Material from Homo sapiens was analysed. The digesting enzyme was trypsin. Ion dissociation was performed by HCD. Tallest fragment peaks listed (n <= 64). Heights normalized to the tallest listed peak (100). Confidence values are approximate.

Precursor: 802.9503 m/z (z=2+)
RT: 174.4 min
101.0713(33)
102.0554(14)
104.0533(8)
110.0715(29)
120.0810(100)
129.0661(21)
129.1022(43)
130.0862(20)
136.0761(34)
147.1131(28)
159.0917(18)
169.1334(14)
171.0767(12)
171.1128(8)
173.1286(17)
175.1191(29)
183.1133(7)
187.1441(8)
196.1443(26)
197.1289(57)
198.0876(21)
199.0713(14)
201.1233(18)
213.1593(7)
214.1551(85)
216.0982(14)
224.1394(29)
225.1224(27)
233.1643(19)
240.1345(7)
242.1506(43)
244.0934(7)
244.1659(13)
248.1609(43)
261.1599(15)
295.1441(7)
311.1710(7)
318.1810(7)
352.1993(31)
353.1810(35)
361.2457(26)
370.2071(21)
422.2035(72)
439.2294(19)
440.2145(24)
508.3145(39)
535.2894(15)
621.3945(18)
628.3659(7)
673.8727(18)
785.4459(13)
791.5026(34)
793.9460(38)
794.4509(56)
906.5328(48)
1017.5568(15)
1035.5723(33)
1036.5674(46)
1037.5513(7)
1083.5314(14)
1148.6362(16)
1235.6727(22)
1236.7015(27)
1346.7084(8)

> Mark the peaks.
immonium F = 120.0810, a2 = 214.1551, parent-H2O^2 13C = 794.4509, y8 = 906.5328, y2 = 248.1609, b2 = 242.1506, y1-H2O = 129.1022, y4 = 508.3145, parent-H2O^2 = 793.9460, b3-NH3 = 353.1810, y7 = 791.5026, a1 = 101.0713, y9 = 1035.5723, b3-H2O = 352.1993, b2-H2O = 224.1394, y1 = 147.1131, b2-NH3 = 225.1224, y3 = 361.2457, b4-NH3 = 440.2145, y11 = 1235.6727, int. QS-H2O = 198.0876, b3 = 370.2071, y1-NH3 = 130.0862, b4-H2O = 439.2294, int. LF-CO = 233.1643, y5 = 621.3945, y12-NH3^2 = 673.8727, int. SL = 201.1233, int. SL-CO = 173.1286, int. LF = 261.1599, y9-H2O = 1017.5568, int. QS = 216.0982, immonium E = 102.0554, int. GI = 171.1128, y12-NH3 = 1346.7084, int. SL-H2O = 183.1133

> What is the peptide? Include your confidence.
QIQSLEN(deam)GILFLTK
Match confidence: very strong
Runners-up: none close